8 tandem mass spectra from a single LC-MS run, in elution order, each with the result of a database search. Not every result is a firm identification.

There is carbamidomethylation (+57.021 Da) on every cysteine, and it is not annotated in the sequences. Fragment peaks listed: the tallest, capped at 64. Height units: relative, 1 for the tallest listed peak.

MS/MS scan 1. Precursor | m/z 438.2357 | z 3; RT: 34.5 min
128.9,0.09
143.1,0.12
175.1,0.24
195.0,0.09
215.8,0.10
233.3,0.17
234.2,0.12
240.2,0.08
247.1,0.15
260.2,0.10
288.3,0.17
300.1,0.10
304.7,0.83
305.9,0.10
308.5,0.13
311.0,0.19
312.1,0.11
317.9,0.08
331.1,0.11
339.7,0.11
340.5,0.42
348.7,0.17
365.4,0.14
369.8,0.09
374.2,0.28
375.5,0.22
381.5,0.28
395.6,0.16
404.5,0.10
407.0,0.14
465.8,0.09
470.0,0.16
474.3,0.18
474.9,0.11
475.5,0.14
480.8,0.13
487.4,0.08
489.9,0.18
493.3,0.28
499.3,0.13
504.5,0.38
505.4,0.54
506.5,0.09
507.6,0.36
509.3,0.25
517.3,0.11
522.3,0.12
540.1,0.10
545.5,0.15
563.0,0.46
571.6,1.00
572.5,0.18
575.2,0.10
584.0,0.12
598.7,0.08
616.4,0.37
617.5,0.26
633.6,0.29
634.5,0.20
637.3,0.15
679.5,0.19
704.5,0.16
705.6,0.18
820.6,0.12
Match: no peptide assigned

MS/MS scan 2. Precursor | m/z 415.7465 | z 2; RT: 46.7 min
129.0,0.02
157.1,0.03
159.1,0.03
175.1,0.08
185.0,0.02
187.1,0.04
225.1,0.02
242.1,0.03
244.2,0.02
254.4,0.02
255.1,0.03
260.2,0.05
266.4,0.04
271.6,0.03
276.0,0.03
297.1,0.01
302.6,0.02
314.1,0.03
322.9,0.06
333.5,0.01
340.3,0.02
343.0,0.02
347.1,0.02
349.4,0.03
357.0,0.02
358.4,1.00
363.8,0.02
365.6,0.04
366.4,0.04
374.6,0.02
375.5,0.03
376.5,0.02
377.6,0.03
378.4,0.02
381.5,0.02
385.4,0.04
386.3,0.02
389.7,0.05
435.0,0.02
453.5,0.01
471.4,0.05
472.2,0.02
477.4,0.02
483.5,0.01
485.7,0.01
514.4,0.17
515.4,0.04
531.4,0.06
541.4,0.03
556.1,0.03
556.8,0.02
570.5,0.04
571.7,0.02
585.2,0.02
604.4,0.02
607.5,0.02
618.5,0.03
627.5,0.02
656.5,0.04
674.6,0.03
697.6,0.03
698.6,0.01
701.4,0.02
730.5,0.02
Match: no reliable match

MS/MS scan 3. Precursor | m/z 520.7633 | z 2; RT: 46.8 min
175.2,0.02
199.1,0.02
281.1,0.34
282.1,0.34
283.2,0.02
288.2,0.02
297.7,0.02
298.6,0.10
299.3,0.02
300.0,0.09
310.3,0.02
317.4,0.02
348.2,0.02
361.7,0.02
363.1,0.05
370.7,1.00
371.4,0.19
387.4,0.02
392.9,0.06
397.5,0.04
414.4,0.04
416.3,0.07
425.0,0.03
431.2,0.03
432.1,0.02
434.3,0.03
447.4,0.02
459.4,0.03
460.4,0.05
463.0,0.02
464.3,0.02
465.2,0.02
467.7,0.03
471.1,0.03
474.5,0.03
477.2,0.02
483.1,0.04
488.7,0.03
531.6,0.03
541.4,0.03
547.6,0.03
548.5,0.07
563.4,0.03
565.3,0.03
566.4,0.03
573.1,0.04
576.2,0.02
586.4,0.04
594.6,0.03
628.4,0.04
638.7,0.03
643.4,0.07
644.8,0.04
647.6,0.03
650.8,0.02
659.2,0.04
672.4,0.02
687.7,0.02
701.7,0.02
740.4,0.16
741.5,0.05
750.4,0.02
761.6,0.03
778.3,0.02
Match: EGIPPDQQR isolated at M+1 - 30%
Explained peaks: {"175.2": "y1", "431.2": "y3", "643.4": "y5", "740.4": "y6", "370.7": "y6++", "300.0": "b3", "282.1": "b3-H2O", "741.5": "y6 iso1"}

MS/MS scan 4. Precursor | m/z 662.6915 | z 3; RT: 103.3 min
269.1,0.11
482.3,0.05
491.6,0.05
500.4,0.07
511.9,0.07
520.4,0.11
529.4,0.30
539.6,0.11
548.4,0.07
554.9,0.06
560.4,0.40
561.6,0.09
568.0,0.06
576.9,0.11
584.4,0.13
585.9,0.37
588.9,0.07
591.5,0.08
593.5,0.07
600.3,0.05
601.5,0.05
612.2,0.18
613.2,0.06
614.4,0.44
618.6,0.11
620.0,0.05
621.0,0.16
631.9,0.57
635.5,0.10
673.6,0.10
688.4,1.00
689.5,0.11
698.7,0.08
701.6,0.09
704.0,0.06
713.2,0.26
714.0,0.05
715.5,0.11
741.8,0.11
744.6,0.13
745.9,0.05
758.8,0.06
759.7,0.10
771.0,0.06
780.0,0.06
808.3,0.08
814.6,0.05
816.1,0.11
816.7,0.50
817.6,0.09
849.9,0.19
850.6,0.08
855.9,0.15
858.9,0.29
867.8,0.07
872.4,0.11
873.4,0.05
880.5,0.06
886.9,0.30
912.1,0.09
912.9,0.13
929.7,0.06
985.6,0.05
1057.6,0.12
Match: RGATTTLPCVLGAPPPSYK - 65%
Explained peaks: {"591.5": "y5", "688.4": "y6", "759.7": "y7", "816.7": "y8", "929.7": "y9", "886.9": "y17++", "701.6": "b7", "1057.6": "b10", "529.4": "b10++", "585.9": "b11++", "614.4": "b12++", "698.7": "b14++", "520.4": "b10-H2O++", "576.9": "b11-H2O++", "560.4": "a6", "689.5": "y6 iso1", "817.6": "y8 iso1"}

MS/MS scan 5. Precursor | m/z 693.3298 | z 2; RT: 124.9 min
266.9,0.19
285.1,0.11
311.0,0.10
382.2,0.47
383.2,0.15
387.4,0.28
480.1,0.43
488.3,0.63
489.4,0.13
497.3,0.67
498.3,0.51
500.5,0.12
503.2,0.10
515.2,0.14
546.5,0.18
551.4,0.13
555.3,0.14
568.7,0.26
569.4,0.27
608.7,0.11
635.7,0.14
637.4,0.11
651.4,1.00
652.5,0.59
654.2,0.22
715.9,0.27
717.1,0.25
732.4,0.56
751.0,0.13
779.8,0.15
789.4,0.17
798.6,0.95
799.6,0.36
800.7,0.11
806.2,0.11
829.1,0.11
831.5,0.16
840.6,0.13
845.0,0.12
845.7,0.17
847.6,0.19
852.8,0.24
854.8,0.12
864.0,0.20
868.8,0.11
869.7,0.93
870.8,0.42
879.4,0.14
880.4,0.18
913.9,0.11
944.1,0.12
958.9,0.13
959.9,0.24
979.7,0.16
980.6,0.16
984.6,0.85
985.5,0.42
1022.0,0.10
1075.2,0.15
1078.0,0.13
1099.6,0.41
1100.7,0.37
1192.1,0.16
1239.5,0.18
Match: not identified

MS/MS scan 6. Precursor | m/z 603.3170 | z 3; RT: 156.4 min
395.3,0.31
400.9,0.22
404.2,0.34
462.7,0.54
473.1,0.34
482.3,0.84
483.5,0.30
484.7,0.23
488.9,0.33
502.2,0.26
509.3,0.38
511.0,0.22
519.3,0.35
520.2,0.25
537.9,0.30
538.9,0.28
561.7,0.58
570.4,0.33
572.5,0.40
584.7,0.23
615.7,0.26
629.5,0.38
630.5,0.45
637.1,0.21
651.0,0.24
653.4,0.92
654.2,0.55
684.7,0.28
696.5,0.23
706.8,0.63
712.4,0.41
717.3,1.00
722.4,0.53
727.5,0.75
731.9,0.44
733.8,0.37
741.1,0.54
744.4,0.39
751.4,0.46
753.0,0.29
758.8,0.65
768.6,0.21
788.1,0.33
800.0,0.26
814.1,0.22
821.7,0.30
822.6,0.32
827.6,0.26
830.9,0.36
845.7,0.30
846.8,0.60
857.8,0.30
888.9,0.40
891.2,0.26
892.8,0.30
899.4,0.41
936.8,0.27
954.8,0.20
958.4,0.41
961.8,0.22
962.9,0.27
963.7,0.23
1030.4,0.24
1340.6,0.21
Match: no reliable match

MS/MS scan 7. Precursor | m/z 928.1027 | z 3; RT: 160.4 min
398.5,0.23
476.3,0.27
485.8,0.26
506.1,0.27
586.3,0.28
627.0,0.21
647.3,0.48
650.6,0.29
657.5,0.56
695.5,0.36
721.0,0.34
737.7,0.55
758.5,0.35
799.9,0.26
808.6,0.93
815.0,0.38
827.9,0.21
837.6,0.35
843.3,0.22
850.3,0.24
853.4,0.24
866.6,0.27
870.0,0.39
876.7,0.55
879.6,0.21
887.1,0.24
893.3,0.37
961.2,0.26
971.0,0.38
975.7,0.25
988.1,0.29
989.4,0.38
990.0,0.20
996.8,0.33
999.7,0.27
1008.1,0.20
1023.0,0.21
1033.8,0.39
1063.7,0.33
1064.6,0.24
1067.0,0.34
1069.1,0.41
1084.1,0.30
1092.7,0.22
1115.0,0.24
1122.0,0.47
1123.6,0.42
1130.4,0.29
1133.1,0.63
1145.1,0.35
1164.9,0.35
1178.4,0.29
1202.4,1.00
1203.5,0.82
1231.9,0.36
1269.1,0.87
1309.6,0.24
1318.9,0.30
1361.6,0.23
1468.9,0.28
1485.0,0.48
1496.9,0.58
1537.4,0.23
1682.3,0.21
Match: unassigned

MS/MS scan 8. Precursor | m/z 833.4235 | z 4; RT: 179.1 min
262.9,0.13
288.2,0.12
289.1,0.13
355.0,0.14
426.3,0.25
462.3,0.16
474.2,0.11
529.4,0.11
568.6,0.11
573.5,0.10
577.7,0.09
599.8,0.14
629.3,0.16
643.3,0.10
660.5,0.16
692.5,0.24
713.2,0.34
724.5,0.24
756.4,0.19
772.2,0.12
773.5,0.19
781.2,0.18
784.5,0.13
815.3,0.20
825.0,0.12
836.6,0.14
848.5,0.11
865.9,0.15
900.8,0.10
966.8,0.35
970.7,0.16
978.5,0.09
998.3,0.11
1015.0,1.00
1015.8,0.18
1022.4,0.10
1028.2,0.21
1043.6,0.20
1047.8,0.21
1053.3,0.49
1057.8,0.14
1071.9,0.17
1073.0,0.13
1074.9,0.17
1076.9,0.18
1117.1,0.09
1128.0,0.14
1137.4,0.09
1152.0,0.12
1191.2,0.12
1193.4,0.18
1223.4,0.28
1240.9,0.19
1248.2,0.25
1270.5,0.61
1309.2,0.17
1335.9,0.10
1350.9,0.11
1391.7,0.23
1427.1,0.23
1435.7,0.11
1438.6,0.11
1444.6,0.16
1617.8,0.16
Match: unknown

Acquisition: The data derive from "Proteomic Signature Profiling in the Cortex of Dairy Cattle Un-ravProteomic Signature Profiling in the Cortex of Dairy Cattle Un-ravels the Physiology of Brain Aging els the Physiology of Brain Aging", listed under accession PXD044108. Species: Bos taurus. Sample details: material: brain cortex; health: healthy; treatment: aged (16-24 years). Digested with trypsin. Spectra from LTQ Orbitrap, fragmentation method CID. The fragment scans are low resolution (about ±0.5 m/z).